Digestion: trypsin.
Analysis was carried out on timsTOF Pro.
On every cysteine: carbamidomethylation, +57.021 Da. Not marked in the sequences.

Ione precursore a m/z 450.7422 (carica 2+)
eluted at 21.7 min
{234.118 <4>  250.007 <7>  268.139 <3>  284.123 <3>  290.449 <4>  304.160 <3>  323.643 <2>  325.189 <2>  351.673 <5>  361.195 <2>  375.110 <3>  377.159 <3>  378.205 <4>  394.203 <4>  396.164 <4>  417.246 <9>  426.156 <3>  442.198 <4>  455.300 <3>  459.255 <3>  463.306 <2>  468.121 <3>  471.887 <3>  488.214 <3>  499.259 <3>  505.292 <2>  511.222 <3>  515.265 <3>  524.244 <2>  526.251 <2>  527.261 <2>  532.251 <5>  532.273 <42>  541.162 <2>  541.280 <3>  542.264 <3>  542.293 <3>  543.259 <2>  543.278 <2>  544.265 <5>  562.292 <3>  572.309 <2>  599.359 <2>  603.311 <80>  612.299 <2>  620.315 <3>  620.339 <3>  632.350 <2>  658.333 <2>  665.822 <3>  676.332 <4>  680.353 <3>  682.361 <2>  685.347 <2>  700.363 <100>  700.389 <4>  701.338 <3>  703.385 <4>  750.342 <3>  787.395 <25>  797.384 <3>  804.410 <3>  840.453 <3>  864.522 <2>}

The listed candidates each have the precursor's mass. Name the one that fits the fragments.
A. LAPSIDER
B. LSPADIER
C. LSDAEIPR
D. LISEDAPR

It is B, LSPADIER. Series b and y, matched ions: 4 for A, 7 for B, 3 for C and 2 for D.

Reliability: very high, 99%
Explained peaks: 304.160 is y2+; 417.246 is y3+; 532.273 is y4+; 603.311 is y5+; 700.363 is y6+; 787.395 is y7+; 394.203 is y7++; 284.123 is int PAD; 526.251 is int PADIE